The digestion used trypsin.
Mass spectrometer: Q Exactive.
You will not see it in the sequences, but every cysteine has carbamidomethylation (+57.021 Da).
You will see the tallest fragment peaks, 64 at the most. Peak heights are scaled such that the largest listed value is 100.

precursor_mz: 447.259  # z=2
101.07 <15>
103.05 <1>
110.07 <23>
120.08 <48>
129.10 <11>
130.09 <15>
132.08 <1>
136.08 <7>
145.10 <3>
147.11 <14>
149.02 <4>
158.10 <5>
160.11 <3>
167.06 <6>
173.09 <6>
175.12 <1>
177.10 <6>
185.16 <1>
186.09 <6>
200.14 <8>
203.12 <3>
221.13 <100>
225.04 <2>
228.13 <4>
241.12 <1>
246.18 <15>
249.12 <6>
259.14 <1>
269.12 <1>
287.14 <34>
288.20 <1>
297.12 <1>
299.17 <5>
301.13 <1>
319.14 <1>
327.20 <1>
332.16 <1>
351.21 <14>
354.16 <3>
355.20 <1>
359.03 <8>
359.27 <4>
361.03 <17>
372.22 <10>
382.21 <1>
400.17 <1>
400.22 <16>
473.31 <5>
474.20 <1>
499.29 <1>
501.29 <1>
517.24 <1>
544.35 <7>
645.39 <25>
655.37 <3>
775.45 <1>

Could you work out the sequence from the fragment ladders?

Precursor m/z = 447.259, charge = 2+, neutral mass = 892.503 Da.

From the C-terminus, the y series, with water plus one proton (19.018) as its origin:
y1 147.11: +128.09 = K
y2 246.18: +99.07 = V
y3 359.27: +113.09 = L/I
y4 473.31: +114.04 = N
y5 544.35: +71.04 = A
y6 645.39: +101.04 = T
Spacing between the final y ion and MH+: 248.12 = perhaps F + T (order unknown)

What the steps support is [248.12]TANLVK; they leave the rest open. Mass does not tell L from I, so L stands for either.

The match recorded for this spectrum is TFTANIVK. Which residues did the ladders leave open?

- TF: calculated 248.116, observed 248.12
Whole peptide: calculated 892.502 Da, measured 892.503.

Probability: 99%
Fragment ions: 147.11 [y1+], 246.18 [y2+], 359.27 [y3+], 473.31 [y4+], 544.35 [y5+], 645.39 [y6+], 249.12 [b2+], 129.10 [y1-H2O+], 130.09 [y1-NH3+], 332.16 [b3-H2O+], 517.24 [b5-H2O+], 221.13 [a2+], 145.10 [internal TA-CO], 173.09 [internal TA], 186.09 [internal AN], 200.14 [internal NI-CO], 228.13 [internal NI], 269.12 [internal TAN-H2O], 287.14 [internal TAN], 299.17 [internal ANI], 327.20 [internal NIV], 400.22 [internal TANI], 120.08 [Imm-F]